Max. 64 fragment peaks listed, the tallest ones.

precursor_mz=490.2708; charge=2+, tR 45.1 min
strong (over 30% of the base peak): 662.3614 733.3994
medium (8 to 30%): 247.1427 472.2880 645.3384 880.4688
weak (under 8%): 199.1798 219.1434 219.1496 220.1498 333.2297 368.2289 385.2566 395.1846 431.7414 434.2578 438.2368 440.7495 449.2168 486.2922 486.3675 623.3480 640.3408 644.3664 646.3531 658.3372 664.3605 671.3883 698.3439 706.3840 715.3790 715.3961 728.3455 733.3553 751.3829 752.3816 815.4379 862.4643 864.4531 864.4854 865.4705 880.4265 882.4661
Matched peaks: 219.15 [a2]; 247.14 [b2]; 368.23 [y3-NH3]; 385.26 [y3]; 472.29 [y4]; 645.34 [y5-NH3]; 662.36 [y5]; 733.40 [y6]; 862.46 [y7-H2O]; 880.47 [y7]
Match: VFAW[+3.9949]SPIR
Confidence: 90%
Chemical formula: C47H70N12O11
Monoisotopic mass: 978.5287 Da
Precursor error: -1.7 ppm
Matched intensity: 79%
Bonds covered: 5 of 7
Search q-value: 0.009
Species: Candidatus Lokiarchaeum
Measured neutral mass: 978.527 Da
Order not shown by the fragments: P6-R8

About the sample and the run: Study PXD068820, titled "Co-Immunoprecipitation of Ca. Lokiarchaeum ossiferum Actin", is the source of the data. Taxon: Candidatus Lokiarchaeum ossiferum. Sample details: material: formaldehyde-crosslinked cell lysate; treatment: anti-Lokiactin antibody pull-down; extract: immunoprecipitation, on-bead digest. Digested with trypsin. Instrument = timsTOF HT.